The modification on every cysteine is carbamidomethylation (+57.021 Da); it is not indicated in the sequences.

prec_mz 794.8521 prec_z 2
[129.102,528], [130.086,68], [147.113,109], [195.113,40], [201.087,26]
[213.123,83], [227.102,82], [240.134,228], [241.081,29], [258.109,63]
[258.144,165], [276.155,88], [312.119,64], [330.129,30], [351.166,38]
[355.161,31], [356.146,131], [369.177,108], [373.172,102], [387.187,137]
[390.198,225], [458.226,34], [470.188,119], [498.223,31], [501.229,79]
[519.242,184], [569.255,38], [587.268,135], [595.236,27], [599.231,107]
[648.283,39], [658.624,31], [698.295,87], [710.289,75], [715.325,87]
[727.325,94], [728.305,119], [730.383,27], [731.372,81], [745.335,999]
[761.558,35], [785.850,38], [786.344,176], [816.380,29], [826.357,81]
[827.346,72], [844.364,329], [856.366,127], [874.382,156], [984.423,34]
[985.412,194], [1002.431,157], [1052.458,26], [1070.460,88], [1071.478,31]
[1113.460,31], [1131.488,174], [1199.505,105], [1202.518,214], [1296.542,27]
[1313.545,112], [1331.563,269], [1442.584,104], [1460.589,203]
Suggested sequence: KEEAEQEPEENEK
Confidence: very strong, 99%
Modifications: none; Molecular formula: C64H101N17O30; Calculated mass: 1587.6900 Da; Mass error: -0.2 ppm; Matched intensity: 92%; Species: Mytilus edulis; Observed mass: 1587.690 Da
Ions assigned:
745.34	y6
129.10	y1-H2O
844.36	b7
1331.56	y11
240.13	b2-H2O
390.20	y3
1202.52	y10
1460.59	y12
985.41	y8-NH3
519.24	y4
786.34	p-NH3^2
1131.49	y9
258.14	b2
1002.43	y8
874.38	y7
387.19	b3
587.27	b5
356.15	internal EPE
856.37	y7-H2O
728.31	y6-NH3
470.19	internal PEEN
1313.55	b11
147.11	y1
369.18	b3-H2O
599.23	internal PEENE
1199.51	b10
1442.58	b12
373.17	y6^2
727.33	y6-H2O
1070.46	b9
276.16	y2
698.30	b6-NH3
715.33	b6
227.10	internal EP
826.36	b7-H2O
501.23	y4-H2O
827.35	b7-NH3
130.09	y1-NH3
312.12	internal EEA-H2O
258.11	internal EQ
648.28	y5
569.26	b5-H2O
785.85	p-H2O^2
984.42	y8-H2O
458.23	b4
1113.46	y9-H2O
355.16	internal QEP
330.13	internal EEA
201.09	internal EA
1052.46	b9-H2O

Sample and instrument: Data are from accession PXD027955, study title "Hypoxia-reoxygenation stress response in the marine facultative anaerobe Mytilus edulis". This sample is of Mytilus edulis origin. Conditions of this sample: material: digestive gland mitochondria; extract: phosphoprotein enrichment; treatment: hypoxia-reoxygenation (10 min anoxia, 15 min reoxygenation). Proteolysis: trypsin. Instrument = Q Exactive.